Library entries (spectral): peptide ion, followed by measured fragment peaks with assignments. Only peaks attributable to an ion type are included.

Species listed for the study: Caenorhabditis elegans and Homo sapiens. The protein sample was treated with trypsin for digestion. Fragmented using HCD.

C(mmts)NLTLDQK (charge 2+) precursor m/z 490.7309
122.009   62 a1
129.102   28 y1-H2O
130.086   18 y1-NH3
147.113   32 y1
247.020   44 b2-NH3
257.160   31 y2-H2O
258.145   91 y2-NH3
264.047   100 b2
275.171   55 y2
390.197   43 y3
503.284   55 y4
604.328   71 y5
717.412   38 y6
Estimated probability: 99%

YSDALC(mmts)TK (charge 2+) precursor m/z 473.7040
129.102   37 y1-H2O
130.086   10 y1-NH3
136.076   100 imm. Y
147.113   14 y1
223.107   19 a2
248.161   12 y2
274.104   8 int. SDA
397.156   16 y3
696.302   12 y6
783.331   6 y7
Estimated probability: 99%